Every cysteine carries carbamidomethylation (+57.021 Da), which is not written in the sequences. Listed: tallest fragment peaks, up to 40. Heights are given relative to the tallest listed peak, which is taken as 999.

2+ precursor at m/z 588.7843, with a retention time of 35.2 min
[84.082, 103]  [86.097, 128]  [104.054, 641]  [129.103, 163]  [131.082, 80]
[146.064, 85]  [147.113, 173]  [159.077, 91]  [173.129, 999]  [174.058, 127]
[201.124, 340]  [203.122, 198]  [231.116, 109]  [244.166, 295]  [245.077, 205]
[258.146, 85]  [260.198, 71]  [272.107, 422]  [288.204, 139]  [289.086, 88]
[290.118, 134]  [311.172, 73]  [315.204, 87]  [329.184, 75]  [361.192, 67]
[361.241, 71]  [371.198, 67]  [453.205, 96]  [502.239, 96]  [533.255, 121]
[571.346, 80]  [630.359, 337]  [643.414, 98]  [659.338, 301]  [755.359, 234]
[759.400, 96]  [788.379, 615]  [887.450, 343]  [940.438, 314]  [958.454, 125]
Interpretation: ASMVQ[+0.9840]SQEAPK
ID confidence: 0.99
Runners-up: nothing close
Calculated mass: 1175.5492 Da; Mass error: +4.1 ppm; Share of listed intensity explained: 43%
Ions assigned:
147.113 y1 +K
244.166 y2 +P
315.204 y3 +A
659.338 y6 +SQE
788.379 y7 +Q[+0.9840]
887.450 y8 +V
159.077 b2 +AS
290.118 b3 +M
129.103 y1-H2O
272.107 b3-H2O
131.082 a2
84.082 immonium K-NH3
104.054 immonium M

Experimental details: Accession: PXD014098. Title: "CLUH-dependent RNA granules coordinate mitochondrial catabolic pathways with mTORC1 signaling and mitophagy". The sample was sourced from Mus musculus. Conditions of this sample: material: primary hepatocytes; genotype: liver-specific Cluh knockout. Enzyme used for proteolysis: trypsin. Data were collected with HCD fragmentation on Q Exactive.